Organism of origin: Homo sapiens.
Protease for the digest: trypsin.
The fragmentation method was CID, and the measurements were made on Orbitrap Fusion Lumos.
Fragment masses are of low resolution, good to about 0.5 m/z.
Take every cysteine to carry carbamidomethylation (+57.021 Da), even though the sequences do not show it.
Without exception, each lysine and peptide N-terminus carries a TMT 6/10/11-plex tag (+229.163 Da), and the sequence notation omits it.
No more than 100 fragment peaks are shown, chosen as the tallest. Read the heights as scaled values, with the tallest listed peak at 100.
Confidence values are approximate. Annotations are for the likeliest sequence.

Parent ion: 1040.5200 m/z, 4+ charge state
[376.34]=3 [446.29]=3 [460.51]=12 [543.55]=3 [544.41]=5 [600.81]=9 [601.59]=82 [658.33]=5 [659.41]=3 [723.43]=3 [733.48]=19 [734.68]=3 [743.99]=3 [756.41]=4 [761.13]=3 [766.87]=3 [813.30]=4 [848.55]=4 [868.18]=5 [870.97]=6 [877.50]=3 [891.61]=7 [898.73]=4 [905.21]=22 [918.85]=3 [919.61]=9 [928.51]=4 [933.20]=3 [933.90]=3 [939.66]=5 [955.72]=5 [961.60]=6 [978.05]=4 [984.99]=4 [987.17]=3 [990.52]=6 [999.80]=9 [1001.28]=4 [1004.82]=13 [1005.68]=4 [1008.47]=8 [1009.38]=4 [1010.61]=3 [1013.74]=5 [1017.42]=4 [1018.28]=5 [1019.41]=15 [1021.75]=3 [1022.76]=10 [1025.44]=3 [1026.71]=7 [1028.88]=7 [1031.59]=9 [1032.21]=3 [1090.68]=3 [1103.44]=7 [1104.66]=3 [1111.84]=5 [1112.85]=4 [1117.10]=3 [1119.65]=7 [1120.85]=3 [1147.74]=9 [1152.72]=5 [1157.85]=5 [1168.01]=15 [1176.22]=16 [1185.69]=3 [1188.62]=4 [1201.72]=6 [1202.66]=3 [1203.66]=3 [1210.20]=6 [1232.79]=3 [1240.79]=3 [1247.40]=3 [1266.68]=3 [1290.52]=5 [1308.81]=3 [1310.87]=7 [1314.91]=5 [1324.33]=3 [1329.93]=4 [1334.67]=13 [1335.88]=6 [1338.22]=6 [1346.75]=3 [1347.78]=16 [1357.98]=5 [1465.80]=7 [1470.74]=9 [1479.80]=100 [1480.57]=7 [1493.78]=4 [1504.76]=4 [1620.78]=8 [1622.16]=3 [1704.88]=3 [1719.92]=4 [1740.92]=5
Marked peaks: [(376.34, "y1+ +K"), (733.48, "y2+ +K"), (919.61, "y3+ +W"), (460.51, "y3++"), (1465.80, "y8+"), (1740.92, "y10+ +CD"), (1176.22, "y16++"), (1240.79, "y17++ +E"), (1479.80, "y21++"), (446.29, "b2+ +SE"), (658.33, "b4+ +PD"), (1201.72, "b7+ +KAD"), (601.59, "b7++"), (905.21, "b12++"), (1152.72, "b17++"), (1210.20, "b18++ +D"), (1347.78, "b20++ +CD"), (1620.78, "b25++"), (1470.74, "y21-H2O++"), (1019.41, "y22-H2O+++"), (1147.74, "y5+ or y15++"), (1168.01, "y24+++ or y16-NH3++"), (659.41, "b4+ M+1"), (734.68, "y2+ M+1"), (1202.66, "b7+ M+1")]
Best candidate: SEPDKADPFSFEGPEIVDCDGCTIDWKK
Estimated probability: 0.99
Modified residues: only the fixed ones
Theoretical neutral mass: 4158.0737 Da
Mass error: -5.5 ppm
Protein's organism: Homo sapiens
Neutral mass: 4158.051 Da
Stretches of unproven order: S1-E2, P3-D4, K5-D7, P8-F11, G13-V17, C19-D20, G21-D25